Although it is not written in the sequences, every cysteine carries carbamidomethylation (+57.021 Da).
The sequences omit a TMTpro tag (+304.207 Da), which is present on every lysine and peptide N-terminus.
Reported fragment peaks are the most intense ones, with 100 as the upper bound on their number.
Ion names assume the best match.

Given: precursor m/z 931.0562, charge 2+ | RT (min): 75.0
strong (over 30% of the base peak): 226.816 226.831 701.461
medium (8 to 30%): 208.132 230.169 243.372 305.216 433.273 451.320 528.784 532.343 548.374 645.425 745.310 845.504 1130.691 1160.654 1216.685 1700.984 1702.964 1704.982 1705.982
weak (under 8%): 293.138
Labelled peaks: 451.320: y1, 701.461: y3, 1216.685: y8, 433.273: b1, 532.343: b2, 645.425: b3, 845.504: b5, 1160.654: b8, 305.216: tag ion
Rank 1: QVLAEVTDHLK, very high, 99%
Calculated monoisotopic mass: 1860.0966 Da
Error: +0.7 ppm
Matched intensity: 35%
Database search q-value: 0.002
Source protein: Alanine--tRNA ligase (alaS, P61698)
Location: 818-828
Order not shown by the fragments: A4-E5, V6-D8, H9-L10

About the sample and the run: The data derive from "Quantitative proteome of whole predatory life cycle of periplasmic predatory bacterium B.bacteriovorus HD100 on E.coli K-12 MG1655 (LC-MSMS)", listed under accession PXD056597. Sample: Bdellovibrio bacteriovorus HD100. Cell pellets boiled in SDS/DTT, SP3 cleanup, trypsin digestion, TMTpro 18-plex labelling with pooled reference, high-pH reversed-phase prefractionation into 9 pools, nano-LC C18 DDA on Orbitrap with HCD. Sample conditions: strain: HD100 and K-12 MG1655; material: cell pellet; genotype: wild type; medium: Ca/HEPES buffer. Digested with trypsin. The instrument in this experiment was Orbitrap Fusion Lumos.